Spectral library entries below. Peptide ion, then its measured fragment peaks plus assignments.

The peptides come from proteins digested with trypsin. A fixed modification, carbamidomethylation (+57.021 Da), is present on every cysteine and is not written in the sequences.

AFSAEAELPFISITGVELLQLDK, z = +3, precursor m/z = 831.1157
101.071 7 Q immonium
102.055 7 E immonium
104.053 9
120.081 100 F immonium
129.102 31 y1-H2O
130.086 11 y1-NH3
136.075 71
143.117 8
147.112 32 y1
159.091 20
173.128 29 int. IS-CO
175.118 27
183.112 9 int. IS-H2O
183.149 10 int. LP-CO
185.128 9
185.164 18
187.143 9 int. IT-CO
191.117 33 a2
197.128 7 int. IT-H2O
199.180 18
201.086 26 int. AE
201.123 29 int. IS
211.144 9 int. LP
215.138 23 int. IT
217.133 19 int. PF-CO
219.112 19 b2
226.117 9
229.118 9 int. VE
235.107 17 int. FS
242.149 8 int. LQ
243.132 7 int. EL
244.165 7
245.127 21 int. PF
262.139 20 y2
263.137 8
286.139 7 int. GVE
288.133 10 b3-H2O
306.143 8 b3
314.169 9 int. AEL
341.144 7
358.211 19 int. LPF
375.221 12 y3
427.232 22
445.241 8 int. PFIS
486.253 8 y4-NH3
503.280 27 y4
577.259 7 b6
616.363 30 y5
665.347 7
706.299 18 b7
729.445 20 y6
769.366 6
801.370 10 b8-H2O
819.381 35 b8
858.487 45 y7
957.556 11 y8
1014.580 52 y9
1058.961 7
1063.511 7 b10
1064.511 9
1115.627 72 y10
1297.683 7
1298.680 9
1315.733 24 y12
ID confidence: confident

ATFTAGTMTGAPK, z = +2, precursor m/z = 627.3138
101.071 22
104.053 11 M immonium
110.071 10
120.081 36 F immonium
129.102 17 y1-H2O
130.086 10 y1-NH3
136.076 25
145.097 8 a2
147.113 22 y1
149.074 6
169.133 100
173.092 6 b2
175.119 19
187.108 36
212.103 6
215.102 15
217.137 79
221.128 10
239.114 7
240.098 16
244.165 19 y2
245.131 17
249.124 8
257.125 10
260.106 15
283.143 6
302.149 9 b3-H2O
310.176 17
319.172 11
341.145 17
373.190 11
412.707 12
424.219 27
432.256 7
444.706 9
487.731 11
496.245 47
522.219 6
539.245 46
604.311 6 y6
617.380 6
652.329 29
703.407 9
704.411 15
727.356 8
753.376 54
760.407 8
762.380 26 y8
824.408 14
833.417 23 y9
846.378 6
863.429 17
864.409 35
881.434 29
888.401 9
934.466 20 y10
951.472 13
974.453 9
991.480 11
992.468 44
1009.493 22
1038.506 21
1081.534 6 y11
1140.533 11
ID confidence: confident

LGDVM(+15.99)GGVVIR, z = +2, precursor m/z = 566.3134
104.053 5 M immonium
110.072 12
120.081 5
129.102 19
130.086 4
133.768 4
136.076 17
143.118 5 a2
147.113 6
166.086 6
171.113 17 b2
173.056 4 int. GD
175.119 37 y1
180.622 4
187.108 22
201.124 6
215.680 6
215.691 38
218.150 4
272.124 20 int. GDV
286.139 63 b3
288.204 13 y2
342.213 5 y7-CH4SO²⁺
357.213 18 a4
374.213 6 y7²⁺
385.209 4 b4
387.270 13 y3
391.748 5
416.298 5
419.159 6 int. GDVM(+15.99)
449.263 4
451.267 5
468.248 5 b5-CH4SO
543.361 18 y5
549.267 4
600.383 100 y6
683.419 61 y7-CH4SO
747.417 66 y7
759.416 36
782.486 15 y8-CH4SO
846.485 6 y8
897.516 12 y9-CH4SO
954.536 32 y10-CH4SO
961.515 7 y9
1018.527 16 y10
ID confidence: confident

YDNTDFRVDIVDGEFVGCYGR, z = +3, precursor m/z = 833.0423
110.072 10
120.081 43 F immonium
129.102 16
136.076 62 Y immonium
147.113 13
159.092 7
171.149 6
175.119 12 y1
183.076 6
185.165 7
187.071 10 int. GE
199.144 9
200.103 13
201.123 10 int. DI-CO
215.139 6
218.149 6
219.149 8
229.118 7 int. DI
232.140 8 y2
233.092 9
251.103 11 a2
272.124 7 int. VDG
279.097 15 b2
285.155 12
301.150 13
302.097 11 int. DGE
308.171 7
310.113 13
347.138 7
395.204 10 y3
470.271 6
555.232 14 y4
563.742 11 b9²⁺
599.314 7
612.255 100 y5
711.322 50 y6
827.436 8
845.447 6
848.386 10
858.391 45 y7
869.434 7
926.441 8
926.944 10
944.948 12 y16²⁺
961.476 9
983.513 7
987.436 10 y8
1037.557 9
1044.453 31 y9
1053.489 6
1076.022 12
1110.010 15 y19²⁺
1117.549 6
1126.479 32 b9
1149.546 6
1159.482 40 y10
1167.535 10
1175.568 11
1239.564 20 b10
1258.546 8 y11
1268.721 18
1338.627 9 b11
1453.654 9 b12
1639.719 9 b14
ID confidence: confident